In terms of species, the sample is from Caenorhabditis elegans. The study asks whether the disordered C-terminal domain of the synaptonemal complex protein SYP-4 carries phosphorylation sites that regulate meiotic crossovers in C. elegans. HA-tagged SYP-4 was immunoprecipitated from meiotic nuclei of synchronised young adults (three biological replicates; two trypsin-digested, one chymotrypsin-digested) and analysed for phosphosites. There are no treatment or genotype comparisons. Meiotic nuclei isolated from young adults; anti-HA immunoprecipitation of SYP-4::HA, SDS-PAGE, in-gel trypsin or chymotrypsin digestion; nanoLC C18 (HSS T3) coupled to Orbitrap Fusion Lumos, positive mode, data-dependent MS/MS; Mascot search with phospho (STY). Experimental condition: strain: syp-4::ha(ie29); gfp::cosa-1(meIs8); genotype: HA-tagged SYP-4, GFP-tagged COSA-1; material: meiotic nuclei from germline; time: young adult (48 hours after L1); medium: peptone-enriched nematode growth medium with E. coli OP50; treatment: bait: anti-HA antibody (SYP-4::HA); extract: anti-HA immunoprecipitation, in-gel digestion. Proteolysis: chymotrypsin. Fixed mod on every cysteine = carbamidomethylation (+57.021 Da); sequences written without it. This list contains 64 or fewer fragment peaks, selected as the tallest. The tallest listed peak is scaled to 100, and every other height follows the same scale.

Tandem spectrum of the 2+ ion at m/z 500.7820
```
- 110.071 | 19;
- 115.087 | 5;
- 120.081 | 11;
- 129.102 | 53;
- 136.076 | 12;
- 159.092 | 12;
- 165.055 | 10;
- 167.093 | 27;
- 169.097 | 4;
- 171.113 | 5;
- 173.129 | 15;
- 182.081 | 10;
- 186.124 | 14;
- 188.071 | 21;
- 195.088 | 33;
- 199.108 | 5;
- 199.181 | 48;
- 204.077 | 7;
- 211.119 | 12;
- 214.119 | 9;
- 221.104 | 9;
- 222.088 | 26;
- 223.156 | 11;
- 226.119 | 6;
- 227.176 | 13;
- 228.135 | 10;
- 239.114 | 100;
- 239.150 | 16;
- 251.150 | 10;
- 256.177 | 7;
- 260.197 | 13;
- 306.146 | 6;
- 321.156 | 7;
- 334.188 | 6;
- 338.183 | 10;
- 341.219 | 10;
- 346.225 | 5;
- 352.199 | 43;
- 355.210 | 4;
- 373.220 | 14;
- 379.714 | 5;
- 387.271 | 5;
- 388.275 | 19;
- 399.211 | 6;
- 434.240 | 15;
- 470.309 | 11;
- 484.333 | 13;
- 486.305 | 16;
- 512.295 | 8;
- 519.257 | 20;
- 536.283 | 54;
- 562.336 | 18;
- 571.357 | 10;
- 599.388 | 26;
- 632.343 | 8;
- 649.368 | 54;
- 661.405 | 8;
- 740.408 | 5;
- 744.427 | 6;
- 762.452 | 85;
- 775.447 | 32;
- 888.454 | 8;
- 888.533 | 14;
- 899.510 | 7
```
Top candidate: THLLPTRY
ID confidence: 0.99
Mods: none
Calculated mass: 999.5502 Da
Mass error: -0.7 ppm
Intensity explained: 53%
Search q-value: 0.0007
Protein match: Large ribosomal subunit protein eL27 (rpl-27, P91914)
Residues whose order the peaks leave open: none
Annotated peaks: 182.08 -> y1+ | 338.18 -> y2+ | 536.28 -> y4+ | 649.37 -> y5+ | 762.45 -> y6+ | 899.51 -> y7+ | 239.11 -> b2+ | 352.20 -> b3+ | 562.34 -> b5+ | 321.16 -> y2-NH3+ | 519.26 -> y4-NH3+ | 632.34 -> y5-NH3+ | 373.22 -> y6-NH3++ | 221.10 -> b2-H2O+ | 334.19 -> b3-H2O+ | 211.12 -> a2+ | 171.11 -> int(PT-CO) | 199.11 -> int(PT) | 199.18 -> int(LL-CO) | 223.16 -> int(HL-CO) | 227.18 -> int(LL) | 251.15 -> int(HL) | 355.21 -> int(PTR) | 110.07 -> imm H | 136.08 -> imm Y